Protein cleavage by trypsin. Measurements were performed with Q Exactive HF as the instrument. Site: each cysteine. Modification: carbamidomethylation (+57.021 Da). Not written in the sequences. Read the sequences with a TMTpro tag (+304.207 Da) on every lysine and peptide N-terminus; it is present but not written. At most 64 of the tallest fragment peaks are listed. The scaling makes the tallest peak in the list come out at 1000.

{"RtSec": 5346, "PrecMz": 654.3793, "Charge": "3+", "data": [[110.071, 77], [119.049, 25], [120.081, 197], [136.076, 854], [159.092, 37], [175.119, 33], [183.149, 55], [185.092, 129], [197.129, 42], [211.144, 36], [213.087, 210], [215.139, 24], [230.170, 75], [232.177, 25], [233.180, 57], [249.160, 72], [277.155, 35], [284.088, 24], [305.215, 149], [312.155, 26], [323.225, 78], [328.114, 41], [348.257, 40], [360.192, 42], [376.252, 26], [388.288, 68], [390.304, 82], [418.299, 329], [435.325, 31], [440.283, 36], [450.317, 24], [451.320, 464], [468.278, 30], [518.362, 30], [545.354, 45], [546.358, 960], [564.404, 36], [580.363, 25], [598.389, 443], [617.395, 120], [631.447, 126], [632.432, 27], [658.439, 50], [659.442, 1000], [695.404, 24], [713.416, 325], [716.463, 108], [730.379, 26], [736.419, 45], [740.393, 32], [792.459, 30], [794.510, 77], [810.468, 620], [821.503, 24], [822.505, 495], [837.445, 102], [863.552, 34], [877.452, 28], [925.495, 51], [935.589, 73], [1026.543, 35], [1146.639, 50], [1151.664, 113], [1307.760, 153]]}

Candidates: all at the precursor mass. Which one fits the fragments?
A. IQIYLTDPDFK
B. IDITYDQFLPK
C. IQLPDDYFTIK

Select A (IQIYLTDPDFK).

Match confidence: 0.99
Peak labels: 451.320 y1, 598.389 y2, 713.416 y3, 810.468 y4, 925.495 y5, 1026.543 y6, 418.299 b1, 546.358 b2, 659.442 b3, 822.505 b4, 935.589 b5, 1151.664 b7, 695.404 y3-H2O, 792.459 y4-H2O, 390.304 a1, 518.362 a2, 631.447 a3, 794.510 a4, 185.092 internal DP-CO, 197.129 internal LT-H2O, 213.087 internal DP, 215.139 internal LT, 249.160 internal IY-CO, 277.155 internal IY, 328.114 internal DPD, 120.081 imm. F, 136.076 imm. Y, 305.215 cleaved tag